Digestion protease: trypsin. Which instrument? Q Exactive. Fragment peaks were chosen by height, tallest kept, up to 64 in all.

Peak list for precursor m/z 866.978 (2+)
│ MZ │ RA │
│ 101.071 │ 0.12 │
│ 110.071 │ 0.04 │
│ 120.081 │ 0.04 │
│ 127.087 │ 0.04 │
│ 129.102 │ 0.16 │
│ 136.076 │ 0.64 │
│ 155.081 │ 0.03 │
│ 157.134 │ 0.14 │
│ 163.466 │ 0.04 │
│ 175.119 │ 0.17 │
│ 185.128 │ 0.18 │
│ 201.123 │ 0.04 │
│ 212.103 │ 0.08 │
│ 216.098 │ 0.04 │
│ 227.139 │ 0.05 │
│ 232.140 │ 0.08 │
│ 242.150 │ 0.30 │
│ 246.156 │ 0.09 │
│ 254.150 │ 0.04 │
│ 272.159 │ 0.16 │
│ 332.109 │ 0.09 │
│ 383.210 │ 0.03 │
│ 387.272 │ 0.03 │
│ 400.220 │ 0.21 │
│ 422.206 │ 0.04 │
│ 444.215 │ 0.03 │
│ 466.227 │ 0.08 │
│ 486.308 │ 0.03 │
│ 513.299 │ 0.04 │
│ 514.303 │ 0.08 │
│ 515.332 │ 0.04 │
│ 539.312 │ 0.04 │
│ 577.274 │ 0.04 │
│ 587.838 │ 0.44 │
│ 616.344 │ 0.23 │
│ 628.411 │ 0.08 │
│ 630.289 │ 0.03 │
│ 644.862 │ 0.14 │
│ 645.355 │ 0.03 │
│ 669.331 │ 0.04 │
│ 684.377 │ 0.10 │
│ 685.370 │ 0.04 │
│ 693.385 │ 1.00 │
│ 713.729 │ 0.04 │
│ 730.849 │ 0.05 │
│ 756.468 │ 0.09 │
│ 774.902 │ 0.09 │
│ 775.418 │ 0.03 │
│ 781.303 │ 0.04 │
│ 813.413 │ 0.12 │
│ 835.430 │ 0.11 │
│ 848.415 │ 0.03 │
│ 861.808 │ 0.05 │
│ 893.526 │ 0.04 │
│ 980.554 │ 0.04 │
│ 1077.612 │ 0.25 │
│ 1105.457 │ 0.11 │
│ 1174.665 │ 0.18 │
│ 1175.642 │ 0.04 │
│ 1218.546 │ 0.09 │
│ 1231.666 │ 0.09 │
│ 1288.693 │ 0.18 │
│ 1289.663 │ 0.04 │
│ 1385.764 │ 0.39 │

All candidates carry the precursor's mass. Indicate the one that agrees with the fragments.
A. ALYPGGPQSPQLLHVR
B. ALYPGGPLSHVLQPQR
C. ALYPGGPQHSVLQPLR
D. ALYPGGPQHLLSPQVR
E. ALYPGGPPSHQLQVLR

Final answer: E, ALYPGGPPSHQLQVLR.

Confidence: 0.99
Fragment ions: 175.119 is y1, 387.272 is y3, 515.332 is y4, 628.411 is y5, 756.468 is y6, 893.526 is y7, 980.554 is y8, 1077.612 is y9, 539.312 is y9++, 1174.665 is y10, 587.838 is y10++, 1231.666 is y11, 616.344 is y11++, 1288.693 is y12, 644.862 is y12++, 1385.764 is y13, 693.385 is y13++, 774.902 is y14++, 185.128 is b2, 684.377 is y13-H2O++, 157.134 is a2, 127.087 is int PG-CO, 155.081 is int PG, 212.103 is int PGG, 242.150 is int QL, 101.071 is immonium Q, 110.071 is immonium H, 136.076 is immonium Y